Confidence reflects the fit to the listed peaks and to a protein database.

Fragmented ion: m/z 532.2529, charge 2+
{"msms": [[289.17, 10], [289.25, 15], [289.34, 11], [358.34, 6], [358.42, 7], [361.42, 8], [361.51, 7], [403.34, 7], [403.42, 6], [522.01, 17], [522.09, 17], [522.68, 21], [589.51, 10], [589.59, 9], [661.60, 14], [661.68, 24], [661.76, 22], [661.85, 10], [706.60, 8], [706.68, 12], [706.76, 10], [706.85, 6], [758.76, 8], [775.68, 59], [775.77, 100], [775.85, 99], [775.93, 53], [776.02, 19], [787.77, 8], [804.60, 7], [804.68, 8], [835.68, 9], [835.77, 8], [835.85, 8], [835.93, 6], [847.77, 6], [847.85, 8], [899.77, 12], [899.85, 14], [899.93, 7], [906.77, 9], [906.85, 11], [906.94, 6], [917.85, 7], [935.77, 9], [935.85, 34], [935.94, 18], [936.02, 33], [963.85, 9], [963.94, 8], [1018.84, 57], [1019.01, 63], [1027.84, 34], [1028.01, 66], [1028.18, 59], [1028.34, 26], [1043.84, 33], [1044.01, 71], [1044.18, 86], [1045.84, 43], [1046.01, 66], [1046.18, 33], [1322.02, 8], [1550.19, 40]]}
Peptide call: [+57.0215]-AC[+57.0215]NWNTIK - uncertain, 40% or other - uncertain, 60%
Precursor neutral mass: 1062.491 Da
Ion assignments: 289.25 = b2 | 361.42 = y3 | 403.34 = b3 | 589.51 = b4 | 661.68 = y5 | 758.76 = y6-NH3 | 775.77 = y6 | 787.77 = b6-NH3 | 804.68 = b6 | 899.85 = b7-H2O | 935.85 = y7

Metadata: Species listed for the study: Mycoplasmoides genitalium G37 and Mycoplasma mycoides subsp. capri str. GM12. Experimental condition: strain: JCVI-Syn3A; material: membrane-enriched cell fraction; genotype: synthetic minimal genome; medium: SP4 medium with 3 mg/mL maltose; time: stationary phase; extract: trypsin/Lys-C digest, C18 cleanup. Digestion: trypsin. Measurements were performed with LTQ Orbitrap Velos Pro as the instrument. Fragment m/z values are accurate only to about 0.5.